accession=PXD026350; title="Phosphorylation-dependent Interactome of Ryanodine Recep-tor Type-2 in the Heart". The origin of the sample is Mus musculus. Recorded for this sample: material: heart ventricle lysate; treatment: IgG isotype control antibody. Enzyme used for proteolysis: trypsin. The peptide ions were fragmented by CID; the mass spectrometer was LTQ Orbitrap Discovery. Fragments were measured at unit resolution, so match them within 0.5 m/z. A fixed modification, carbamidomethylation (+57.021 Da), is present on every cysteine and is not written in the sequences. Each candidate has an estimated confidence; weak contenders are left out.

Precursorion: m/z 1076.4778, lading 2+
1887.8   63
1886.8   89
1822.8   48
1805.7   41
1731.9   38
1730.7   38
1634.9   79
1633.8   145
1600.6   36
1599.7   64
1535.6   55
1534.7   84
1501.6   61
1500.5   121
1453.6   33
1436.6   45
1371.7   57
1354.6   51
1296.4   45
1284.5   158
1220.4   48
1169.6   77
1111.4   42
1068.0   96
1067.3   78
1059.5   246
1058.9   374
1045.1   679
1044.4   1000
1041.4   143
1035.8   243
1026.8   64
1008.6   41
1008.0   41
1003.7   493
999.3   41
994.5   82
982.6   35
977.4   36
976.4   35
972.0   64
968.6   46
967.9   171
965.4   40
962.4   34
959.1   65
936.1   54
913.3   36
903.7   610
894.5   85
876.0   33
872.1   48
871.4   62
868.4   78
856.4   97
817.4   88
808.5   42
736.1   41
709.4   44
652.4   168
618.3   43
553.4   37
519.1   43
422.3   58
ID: HQGVMVGM[Oxidation]GQKDSYVGDEAQ, probability 99%
PTMs: oxidation on M8
Molecular formula: C88H138N26O33S2
Calculated mass: 2150.9361 Da
Error: +2.3 ppm
Bond coverage: 17 of 19
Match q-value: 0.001
Precursor neutral mass: 2150.941 Da
Residues whose order the peaks leave open: G3-V4, G16-D17
Fragment ions:
1887.8   63 [y18 isotope]
1886.8   89 [y18]
1822.8   48 [none]
1805.7   41 [b17]
1731.9   38 [none]
1730.7   38 [y16]
1634.9   79 [b15 isotope]
1633.8   145 [b15]
1600.6   36 [y15 isotope]
1599.7   64 [y15]
1535.6   55 [b14 isotope]
1534.7   84 [b14]
1501.6   61 [y14 isotope]
1500.5   121 [y14]
1453.6   33 [none]
1436.6   45 [none]
1371.7   57 [b13]
1354.6   51 [b13-NH3]
1296.4   45 [none]
1284.5   158 [b12]
1220.4   48 [none]
1169.6   77 [b11]
1111.4   42 [y10]
1068.0   96 [none]
1067.3   78 [none]
1059.5   246 [none]
1058.9   374 [none]
1045.1   679 [none]
1044.4   1000 [none]
1041.4   143 [b10]
1035.8   243 [none]
1026.8   64 [none]
1008.6   41 [none]
1008.0   41 [y19^2+]
1003.7   493 [b19^2+]
999.3   41 [none]
994.5   82 [b19-H2O^2+]
982.6   35 [none]
977.4   36 [none]
976.4   35 [none]
972.0   64 [none]
968.6   46 [none]
967.9   171 [b18^2+]
965.4   40 [y9-H2O]
962.4   34 [none]
959.1   65 [none]
936.1   54 [none]
913.3   36 [b9]
903.7   610 [b17^2+]
894.5   85 [b17-H2O^2+]
876.0   33 [none]
872.1   48 [none]
871.4   62 [none]
868.4   78 [y8]
856.4   97 [b8]
817.4   88 [b15^2+]
808.5   42 [none]
736.1   41 [none]
709.4   44 [b7]
652.4   168 [b6]
618.3   43 [y6]
553.4   37 [b5]
519.1   43 [y5]
422.3   58 [b4]